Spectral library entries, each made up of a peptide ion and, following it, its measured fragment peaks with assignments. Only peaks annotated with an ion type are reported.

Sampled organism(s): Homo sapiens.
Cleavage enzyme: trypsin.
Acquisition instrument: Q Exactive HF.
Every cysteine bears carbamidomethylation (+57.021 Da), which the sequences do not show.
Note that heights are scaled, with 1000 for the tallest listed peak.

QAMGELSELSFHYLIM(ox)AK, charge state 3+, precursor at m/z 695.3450
147.1130 = 173 (y1); 172.1082 = 290 (a2); 182.0916 = 206 (b2-H2O); 183.0767 = 67 (b2-NH3); 187.0708 = 293 (int. GE); 189.0698 = 65 (int. MG); 200.1037 = 275 (b2); 201.1235 = 148 (y2-NH3); 217.0827 = 114 (int. SE); 218.1506 = 211 (y2);
301.1868 = 154 (y3-CH4SO); 314.1168 = 473 (b3-NH3); 318.1112 = 325 (int. MGE); 331.1443 = 131 (b3); 365.1848 = 221 (y3); 371.1389 = 213 (b4-NH3); 478.2695 = 172 (y4); 500.1856 = 149 (b5-NH3); 591.3564 = 174 (y5); 612.2775 = 106 (b6-H2O);
689.3392 = 105 (p-H2O(3+)); 689.6771 = 145 (p-NH3(3+)); 727.8755 = 196 (y12(2+)); 754.4199 = 345 (y6); 784.4083 = 191 (y13(2+)); 784.9099 = 201 (y13(2+) 13C); 794.8809 = 102 (b14-H2O(2+)); 827.4792 = 122 (y7-CH4SO); 828.3541 = 164 (b8-H2O); 845.4471 = 105 (y15-CH4SO(2+));
877.4392 = 242 (y15(2+)); 891.4854 = 1000 (y7); 941.4406 = 111 (b9-H2O); 974.5432 = 109 (y8-CH4SO); 1038.5381 = 174 (y8); 1125.5801 = 312 (y9); 1390.7445 = 113 (y12-CH4SO)
Confidence: 99%

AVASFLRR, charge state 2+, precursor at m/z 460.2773
72.0814 = 245 (imm V); 86.0971 = 115 (imm L/I); 112.0873 = 121 (imm R-NH3); 120.0816 = 35 (imm F); 143.1178 = 1000 (a2); 157.1082 = 31 (y1-H2O); 171.1127 = 677 (b2); 175.1189 = 689 (y1); 242.1496 = 112 (b3); 339.7058 = 53 (y5(2+));
375.2242 = 199 (y6(2+)); 424.7581 = 56 (y7(2+)); 451.2681 = 38 (p-H2O(2+)); 574.3474 = 30 (y4-NH3); 591.3735 = 33 (y4); 661.3734 = 139 (y5-NH3); 678.4010 = 87 (y5); 732.4173 = 292 (y6-NH3); 745.4365 = 31 (b7); 749.4426 = 106 (y6)
Confidence: 99%